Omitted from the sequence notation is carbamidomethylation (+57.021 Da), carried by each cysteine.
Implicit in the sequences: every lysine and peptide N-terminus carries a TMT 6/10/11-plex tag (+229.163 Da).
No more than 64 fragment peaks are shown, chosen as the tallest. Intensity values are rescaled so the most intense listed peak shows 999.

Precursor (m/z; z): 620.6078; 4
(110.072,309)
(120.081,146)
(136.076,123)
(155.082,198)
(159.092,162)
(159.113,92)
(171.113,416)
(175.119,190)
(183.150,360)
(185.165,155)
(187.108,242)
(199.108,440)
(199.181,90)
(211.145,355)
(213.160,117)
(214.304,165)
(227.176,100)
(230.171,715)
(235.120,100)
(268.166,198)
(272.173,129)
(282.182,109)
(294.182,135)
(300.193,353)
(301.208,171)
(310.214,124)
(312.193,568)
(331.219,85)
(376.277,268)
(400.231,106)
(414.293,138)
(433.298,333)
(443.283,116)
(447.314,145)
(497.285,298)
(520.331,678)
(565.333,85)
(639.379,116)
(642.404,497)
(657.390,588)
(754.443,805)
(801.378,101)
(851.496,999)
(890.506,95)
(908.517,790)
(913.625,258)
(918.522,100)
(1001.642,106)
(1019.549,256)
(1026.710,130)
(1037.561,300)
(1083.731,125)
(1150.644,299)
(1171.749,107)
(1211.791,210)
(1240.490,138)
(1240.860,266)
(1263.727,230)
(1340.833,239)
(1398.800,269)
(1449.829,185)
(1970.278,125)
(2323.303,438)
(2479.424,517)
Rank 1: AAALKLGQELCGMLHRPR 0.90
PTMs: only the fixed ones | Formula: C102[13C]8H189N31[15N]2O27S2 | Theoretical neutral mass: 2478.4081 Da | Backbone bonds with an ion: 10 of 17 | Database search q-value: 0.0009 | Source protein: Protein flightless-1 homolog (FLII, Q13045) | Location: 798-815 | Order taken from the database: L4-K5, L10-L14, H15-R16
Matched peaks: 175.119 = y1, 272.173 = y2, 565.333 = y4, 301.208 = b1, 443.283 = b3, 913.625 = b5, 1026.710 = b6, 1083.731 = b7, 1211.791 = b8, 1340.833 = b9, 2479.424 = prec, 110.072 = Imm-H, 230.171 = intact tag

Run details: The sample is from Homo sapiens. The sample: strain: iPSC line with NKX2-1 GFP and SFTPC tdTomato reporters; material: iPSC-derived alveolar epithelial type 2 cells; genotype: doxycycline-inducible KRAS G12D in AAVS1; extract: whole proteome; tmt mix: doxycycline vs vehicle. Protease: trypsin. Tandem mass spectra were obtained on Q Exactive HF-X. Fragment m/z values are singly charged equivalents where a charge could be assigned, and as recorded otherwise.